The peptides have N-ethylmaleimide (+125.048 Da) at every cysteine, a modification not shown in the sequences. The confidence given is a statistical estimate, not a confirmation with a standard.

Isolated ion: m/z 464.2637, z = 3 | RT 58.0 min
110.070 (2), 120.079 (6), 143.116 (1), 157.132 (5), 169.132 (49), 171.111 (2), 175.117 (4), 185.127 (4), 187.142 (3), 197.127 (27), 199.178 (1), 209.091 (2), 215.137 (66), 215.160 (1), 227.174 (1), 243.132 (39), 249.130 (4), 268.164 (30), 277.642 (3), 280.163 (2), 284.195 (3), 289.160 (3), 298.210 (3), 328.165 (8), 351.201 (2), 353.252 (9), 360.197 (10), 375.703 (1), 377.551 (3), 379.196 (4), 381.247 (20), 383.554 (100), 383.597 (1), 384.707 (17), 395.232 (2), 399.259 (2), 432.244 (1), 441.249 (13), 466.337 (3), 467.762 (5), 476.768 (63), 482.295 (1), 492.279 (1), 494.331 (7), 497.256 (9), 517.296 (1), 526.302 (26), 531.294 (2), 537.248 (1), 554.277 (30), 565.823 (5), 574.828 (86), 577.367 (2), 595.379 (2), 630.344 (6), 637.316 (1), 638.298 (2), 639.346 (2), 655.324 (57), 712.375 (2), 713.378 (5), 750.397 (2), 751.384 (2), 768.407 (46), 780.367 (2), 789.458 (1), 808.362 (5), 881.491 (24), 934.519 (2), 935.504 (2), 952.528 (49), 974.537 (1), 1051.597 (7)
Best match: IEPVALLTGHANR
Confidence: secure
Other candidates: none in contention
Modifications: none | Monoisotopic mass: 1389.7728 Da | Intensity explained: 94% | Bond coverage: 12 of 12
Fragment annotation:
ion	m/z
y1 +R	175.117
y2 +N	289.160
y3 +A	360.197
y4 +H	497.256
y4(2+)	249.130
y5 +G	554.277
y5(2+)	277.642
y6 +T	655.324
y6(2+)	328.165
y7 +L	768.407
y7(2+)	384.707
y8 +L	881.491
y8(2+)	441.249
y9 +A	952.528
y9(2+)	476.768
y10 +V	1051.597
y10(2+)	526.302
y10(3+)	351.201
y11(2+) +P	574.828
y11(3+)	383.554
y12(2+) +E	639.346
b2 +IE	243.132
y5-17	537.248
y6-18	637.316
y6-17	638.298
y7-18	750.397
y7-17	751.384
y7-18(2+)	375.703
y8-18(2+)	432.244
y9-18	934.519
y9-17	935.504
y9-18(2+)	467.762
y10-18(2+)	517.296
y11-18(2+)	565.823
y12-18(2+)	630.344
b5-18	492.279
a2	215.137
internal VA-28	143.116
internal AL-28	157.132
internal PV-28	169.132
internal VA	171.111
internal AL	185.127
internal PV	197.127
internal LL-28	199.178
internal LL	227.174
internal PVA	268.164
internal VAL	284.195
internal ALL	298.210
internal PVAL	381.247
internal ALLT	399.259
internal PVALL	494.331
internal PVALLT	595.379
immonium H	110.070

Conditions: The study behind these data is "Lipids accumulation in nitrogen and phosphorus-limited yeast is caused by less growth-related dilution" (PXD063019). Organisms in this study: Yarrowia lipolytica and Rhodotorula toruloides. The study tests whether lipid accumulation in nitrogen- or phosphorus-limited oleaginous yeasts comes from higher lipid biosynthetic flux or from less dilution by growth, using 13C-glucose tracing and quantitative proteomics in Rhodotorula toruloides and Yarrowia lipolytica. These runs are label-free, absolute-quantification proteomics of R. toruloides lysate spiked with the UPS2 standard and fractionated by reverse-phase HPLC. Recorded for this sample: strain: IFO0880; material: cells; method: label-free data-dependent acquisition, Orbitrap Fusion Lumos. Enzymatic digestion was performed using trypsin. Precursor fragmentation: HCD.